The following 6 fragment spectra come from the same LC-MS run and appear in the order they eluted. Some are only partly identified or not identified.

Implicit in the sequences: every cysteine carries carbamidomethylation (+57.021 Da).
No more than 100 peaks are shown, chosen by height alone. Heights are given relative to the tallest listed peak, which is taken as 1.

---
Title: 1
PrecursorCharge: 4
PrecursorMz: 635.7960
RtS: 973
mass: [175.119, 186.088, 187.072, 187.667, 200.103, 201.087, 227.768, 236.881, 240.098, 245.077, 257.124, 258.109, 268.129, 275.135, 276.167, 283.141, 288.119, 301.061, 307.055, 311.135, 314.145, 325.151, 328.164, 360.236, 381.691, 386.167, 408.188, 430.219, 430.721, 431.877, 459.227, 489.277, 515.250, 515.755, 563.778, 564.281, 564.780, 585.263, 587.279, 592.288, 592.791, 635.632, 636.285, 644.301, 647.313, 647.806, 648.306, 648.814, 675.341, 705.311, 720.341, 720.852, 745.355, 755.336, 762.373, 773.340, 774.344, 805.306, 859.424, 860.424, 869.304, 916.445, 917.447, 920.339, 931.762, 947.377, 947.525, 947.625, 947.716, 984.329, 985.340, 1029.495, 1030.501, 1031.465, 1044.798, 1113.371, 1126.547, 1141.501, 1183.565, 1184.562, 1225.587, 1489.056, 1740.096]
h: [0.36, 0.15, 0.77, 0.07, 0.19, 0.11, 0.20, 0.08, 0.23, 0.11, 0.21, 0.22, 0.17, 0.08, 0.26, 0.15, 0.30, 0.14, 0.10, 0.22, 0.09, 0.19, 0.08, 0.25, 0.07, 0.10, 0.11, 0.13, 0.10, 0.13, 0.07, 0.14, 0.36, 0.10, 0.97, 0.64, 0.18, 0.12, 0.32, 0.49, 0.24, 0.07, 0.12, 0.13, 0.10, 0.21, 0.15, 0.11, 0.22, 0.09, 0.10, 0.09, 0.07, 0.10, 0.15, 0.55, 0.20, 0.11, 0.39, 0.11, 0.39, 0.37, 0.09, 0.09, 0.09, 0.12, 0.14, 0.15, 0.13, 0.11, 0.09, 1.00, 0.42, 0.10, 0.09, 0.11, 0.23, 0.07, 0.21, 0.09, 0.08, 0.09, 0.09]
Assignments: 175.119 [y1], 186.088 [QG internal], 187.072 [b2], 200.103 [AQ internal], 240.098 [P[+15.9949]GS-H2O internal], 257.124 [GAQ internal], 258.109 [P[+15.9949]GS internal], 268.129 [GPP[+15.9949] internal], 283.141 [QGP internal], 288.119 [b3], 314.145 [GAQG internal], 325.151 [GPP[+15.9949]G internal], 328.164 [AGAQ internal], 360.236 [y3], 381.691 [y7^2], 386.167 [P[+15.9949]GSAG internal], 430.219 [y8^2], 430.721 [y8^2 M+1], 489.277 [y4], 515.250 [y10^2], 515.755 [y10^2 M+1], 563.778 [y11^2], 564.281 [y11^2 M+1], 564.780 [y11^2 M+2], 587.279 [b6], 592.288 [y12^2], 592.791 [y12^2 M+1], 644.301 [b7], 647.313 [y13-H2O^2], 647.806 [y13-NH3^2], 648.306 [y13-NH3^2 M+1], 675.341 [y6], 720.341 [y15^2], 755.336 [b8-H2O], 762.373 [y7], 773.340 [b8], 774.344 [b8 M+1], 859.424 [y8], 860.424 [y8 M+1], 916.445 [y9], 917.447 [y9 M+1], 1029.495 [y10], 1030.501 [y10 M+1], 1126.547 [y11], 1183.565 [y12], 1184.562 [y12 M+1]
Likeliest peptide: GETGNKGEP[+15.9949]GSAGAQGPP[+15.9949]GPSGEEGKR [0.70] / another sequence or form [0.30]

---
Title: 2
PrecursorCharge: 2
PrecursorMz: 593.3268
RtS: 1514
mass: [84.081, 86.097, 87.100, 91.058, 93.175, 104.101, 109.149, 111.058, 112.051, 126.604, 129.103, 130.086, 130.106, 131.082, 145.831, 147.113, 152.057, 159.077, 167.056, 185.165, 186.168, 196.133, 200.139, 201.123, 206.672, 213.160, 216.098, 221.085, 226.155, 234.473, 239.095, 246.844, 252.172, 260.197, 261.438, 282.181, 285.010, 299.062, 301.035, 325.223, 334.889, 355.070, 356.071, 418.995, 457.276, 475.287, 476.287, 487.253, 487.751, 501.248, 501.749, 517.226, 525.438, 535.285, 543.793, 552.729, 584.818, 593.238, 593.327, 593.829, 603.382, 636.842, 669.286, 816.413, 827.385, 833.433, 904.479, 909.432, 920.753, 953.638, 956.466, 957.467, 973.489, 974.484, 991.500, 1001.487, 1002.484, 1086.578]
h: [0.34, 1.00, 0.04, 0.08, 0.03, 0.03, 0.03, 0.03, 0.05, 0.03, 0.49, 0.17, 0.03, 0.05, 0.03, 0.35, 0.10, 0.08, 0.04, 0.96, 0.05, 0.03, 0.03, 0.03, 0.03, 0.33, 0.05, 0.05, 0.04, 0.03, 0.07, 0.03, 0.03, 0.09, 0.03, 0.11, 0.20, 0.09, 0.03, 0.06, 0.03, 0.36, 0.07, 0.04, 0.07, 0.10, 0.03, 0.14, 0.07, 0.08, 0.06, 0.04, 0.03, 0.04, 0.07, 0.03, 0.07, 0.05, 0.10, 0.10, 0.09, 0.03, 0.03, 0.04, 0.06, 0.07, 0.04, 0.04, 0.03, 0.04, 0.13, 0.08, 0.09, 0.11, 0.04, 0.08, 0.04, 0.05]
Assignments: 84.081 [K-NH3 immonium], 86.097 [L/I immonium], 87.100 [L/I immonium M+1], 129.103 [y1-H2O], 130.086 [y1-NH3], 130.106 [y1-H2O M+1], 147.113 [y1], 185.165 [a2], 186.168 [a2 M+1], 213.160 [b2], 216.098 [TN internal], 260.197 [y2], 282.181 [b3], 457.276 [y4-H2O], 475.287 [y4], 476.287 [y4 M+1], 487.253 [y9^2], 487.751 [y9^2 M+1], 535.285 [y10-NH3^2], 543.793 [y10^2], 584.818 [precursor-NH3^2], 593.327 [precursor^2], 593.829 [precursor^2 M+1], 603.382 [y5], 816.413 [y7-NH3], 833.433 [y7], 904.479 [y8], 909.432 [b9-NH3], 956.466 [y9-NH3], 957.467 [y9-NH3 M+1], 973.489 [y9], 1086.578 [y10]
Likeliest peptide: VLS[-18.0106]ADDKTNIK [0.90]
Matched intensity: 67%

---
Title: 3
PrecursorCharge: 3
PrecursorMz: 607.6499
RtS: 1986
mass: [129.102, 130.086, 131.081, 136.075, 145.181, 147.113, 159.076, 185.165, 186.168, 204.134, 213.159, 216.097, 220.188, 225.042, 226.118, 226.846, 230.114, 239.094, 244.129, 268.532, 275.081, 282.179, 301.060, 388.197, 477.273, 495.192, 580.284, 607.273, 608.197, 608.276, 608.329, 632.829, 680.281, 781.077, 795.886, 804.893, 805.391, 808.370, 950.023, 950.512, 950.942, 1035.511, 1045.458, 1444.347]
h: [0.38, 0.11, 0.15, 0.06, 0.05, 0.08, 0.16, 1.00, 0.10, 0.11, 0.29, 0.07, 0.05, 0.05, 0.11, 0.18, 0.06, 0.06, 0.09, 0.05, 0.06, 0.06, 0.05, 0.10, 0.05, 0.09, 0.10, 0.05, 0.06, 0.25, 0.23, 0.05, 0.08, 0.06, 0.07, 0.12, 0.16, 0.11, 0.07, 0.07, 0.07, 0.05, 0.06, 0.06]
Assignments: 129.102 [y1-H2O], 130.086 [y1-NH3], 131.081 [SA-CO internal], 147.113 [y1], 159.076 [SA internal], 185.165 [a2], 186.168 [a2 M+1], 204.134 [y2], 213.159 [b2], 216.097 [TN internal], 230.114 [SAA internal], 244.129 [DK internal], 275.081 [NC internal], 282.179 [b3-H2O], 388.197 [y3-H2O], 632.829 [y10^2], 680.281 [y5], 795.886 [y14-H2O^2], 804.893 [y14^2], 805.391 [y14^2 M+1], 808.370 [y6], 1035.511 [y8]
Likeliest peptide: VLSAADKTNIKNCW[+15.9949]GK [0.40] / another sequence or form [0.60]

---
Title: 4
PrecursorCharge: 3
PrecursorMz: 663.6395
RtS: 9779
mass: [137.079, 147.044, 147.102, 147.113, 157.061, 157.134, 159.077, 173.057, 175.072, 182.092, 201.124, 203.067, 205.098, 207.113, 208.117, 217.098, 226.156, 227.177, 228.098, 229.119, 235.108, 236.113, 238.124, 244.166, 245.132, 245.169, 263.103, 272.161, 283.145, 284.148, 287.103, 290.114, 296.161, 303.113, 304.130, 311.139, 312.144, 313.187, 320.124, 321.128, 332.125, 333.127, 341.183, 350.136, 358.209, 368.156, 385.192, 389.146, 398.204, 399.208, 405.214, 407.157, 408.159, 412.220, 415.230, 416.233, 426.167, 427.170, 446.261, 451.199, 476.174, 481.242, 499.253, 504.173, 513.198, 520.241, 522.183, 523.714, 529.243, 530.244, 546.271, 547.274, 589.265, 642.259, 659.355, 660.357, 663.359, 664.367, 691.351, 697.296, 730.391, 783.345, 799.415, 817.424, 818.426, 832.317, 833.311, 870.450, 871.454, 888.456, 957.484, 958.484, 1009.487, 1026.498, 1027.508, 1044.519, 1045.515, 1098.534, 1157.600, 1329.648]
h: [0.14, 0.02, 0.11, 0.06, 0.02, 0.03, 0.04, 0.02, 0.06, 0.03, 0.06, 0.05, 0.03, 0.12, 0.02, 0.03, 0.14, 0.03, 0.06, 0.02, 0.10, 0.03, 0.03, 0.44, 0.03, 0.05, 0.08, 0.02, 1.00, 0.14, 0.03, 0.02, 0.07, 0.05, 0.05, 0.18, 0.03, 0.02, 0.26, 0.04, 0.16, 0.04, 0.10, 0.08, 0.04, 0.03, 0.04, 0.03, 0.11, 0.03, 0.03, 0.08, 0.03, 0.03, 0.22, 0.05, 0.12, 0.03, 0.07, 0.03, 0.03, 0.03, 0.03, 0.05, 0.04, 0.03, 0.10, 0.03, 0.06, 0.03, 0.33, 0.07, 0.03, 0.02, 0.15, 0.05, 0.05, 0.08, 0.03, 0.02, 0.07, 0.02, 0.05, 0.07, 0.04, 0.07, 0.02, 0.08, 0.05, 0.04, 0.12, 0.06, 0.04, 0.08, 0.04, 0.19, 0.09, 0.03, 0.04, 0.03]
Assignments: no ion series assigned
Likeliest peptide: not identified

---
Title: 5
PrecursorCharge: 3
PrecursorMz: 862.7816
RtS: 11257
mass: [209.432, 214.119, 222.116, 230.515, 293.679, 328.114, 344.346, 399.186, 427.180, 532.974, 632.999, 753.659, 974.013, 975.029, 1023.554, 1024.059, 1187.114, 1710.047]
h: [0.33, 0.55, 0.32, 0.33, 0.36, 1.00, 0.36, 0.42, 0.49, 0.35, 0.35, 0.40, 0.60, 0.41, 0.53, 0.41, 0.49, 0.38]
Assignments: 214.119 [b2], 328.114 [PDD internal], 427.180 [PDDV internal], 974.013 [y17^2], 1023.554 [y18^2], 1024.059 [y18^2 M+1], 1187.114 [y21^2]
Likeliest peptide: VNPDDVGGEALGRLLVVYPW[+31.9898]TQR [0.30] / another sequence or form [0.70]

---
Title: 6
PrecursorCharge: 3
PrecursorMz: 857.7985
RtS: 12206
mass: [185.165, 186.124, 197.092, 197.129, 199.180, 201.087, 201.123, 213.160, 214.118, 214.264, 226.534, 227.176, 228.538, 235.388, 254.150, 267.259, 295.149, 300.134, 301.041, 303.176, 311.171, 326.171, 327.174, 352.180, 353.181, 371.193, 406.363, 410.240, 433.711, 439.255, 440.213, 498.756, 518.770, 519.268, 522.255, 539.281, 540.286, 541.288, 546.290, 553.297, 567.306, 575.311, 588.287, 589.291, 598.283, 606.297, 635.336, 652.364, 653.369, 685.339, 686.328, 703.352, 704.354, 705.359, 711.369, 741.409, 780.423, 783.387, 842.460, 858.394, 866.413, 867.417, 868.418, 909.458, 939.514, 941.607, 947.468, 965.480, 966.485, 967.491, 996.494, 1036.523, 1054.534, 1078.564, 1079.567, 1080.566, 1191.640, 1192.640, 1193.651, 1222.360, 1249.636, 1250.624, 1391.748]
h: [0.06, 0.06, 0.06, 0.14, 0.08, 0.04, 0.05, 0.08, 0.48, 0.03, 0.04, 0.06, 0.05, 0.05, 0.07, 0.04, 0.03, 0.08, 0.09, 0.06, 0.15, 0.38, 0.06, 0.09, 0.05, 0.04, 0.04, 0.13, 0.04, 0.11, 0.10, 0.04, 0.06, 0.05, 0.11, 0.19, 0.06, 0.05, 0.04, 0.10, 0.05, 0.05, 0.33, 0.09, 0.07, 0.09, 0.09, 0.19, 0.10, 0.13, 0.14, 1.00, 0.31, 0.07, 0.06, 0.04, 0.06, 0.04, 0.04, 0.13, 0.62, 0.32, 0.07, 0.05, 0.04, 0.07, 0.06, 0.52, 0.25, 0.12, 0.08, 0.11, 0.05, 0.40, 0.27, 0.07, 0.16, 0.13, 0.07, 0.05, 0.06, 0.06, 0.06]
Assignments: 185.165 [IV-CO internal], 186.124 [a2], 197.092 [b2-NH3], 197.129 [PV internal], 199.180 [LL-CO internal], 201.087 [AE internal], 201.123 [SL internal], 213.160 [IV internal], 214.118 [b2], 227.176 [LL internal], 300.134 [PW[+15.9949] internal], 303.176 [y2], 311.171 [b3], 326.171 [PVE internal], 327.174 [PVE internal M+1], 352.180 [y5^2], 371.193 [EIGA internal], 410.240 [b4], 433.711 [y6^2], 439.255 [PVEI internal], 440.213 [NPVE internal], 522.255 [b5-NH3], 539.281 [b5], 540.286 [b5 M+1], 541.288 [b5 M+2], 588.287 [y4-H2O], 589.291 [y4-H2O M+1], 606.297 [y4], 635.336 [b6-NH3], 652.364 [b6], 653.369 [b6 M+1], 685.339 [y5-H2O], 686.328 [y5-NH3], 703.352 [y5], 704.354 [y5 M+1], 705.359 [y5 M+2], 780.423 [b8], 866.413 [y6], 867.417 [y6 M+1], 868.418 [y6 M+2], 909.458 [b9], 947.468 [y7-H2O], 965.480 [y7], 966.485 [y7 M+1], 967.491 [y7 M+2], 996.494 [b10], 1078.564 [y8], 1079.567 [y8 M+1], 1080.566 [y8 M+2], 1191.640 [y9], 1192.640 [y9 M+1], 1193.651 [y9 M+2], 1249.636 [b13-H2O], 1250.624 [b13-NH3]
Likeliest peptide: VNPVEIGAESLASLLIVYPW[+15.9949]TQR [0.70] / another sequence or form [0.30]

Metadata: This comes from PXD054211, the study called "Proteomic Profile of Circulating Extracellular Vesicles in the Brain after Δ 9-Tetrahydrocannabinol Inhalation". The sample was sourced from Rattus norvegicus. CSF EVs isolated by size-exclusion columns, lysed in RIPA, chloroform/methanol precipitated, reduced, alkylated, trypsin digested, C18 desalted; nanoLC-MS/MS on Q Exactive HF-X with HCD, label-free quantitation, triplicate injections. Sample conditions: strain: Wistar; material: cerebrospinal fluid extracellular vesicles; extract: size-exclusion EV isolation, RIPA lysis, tryptic digest. Peptides were produced with trypsin as the protease. Instrument used: Q Exactive HF-X.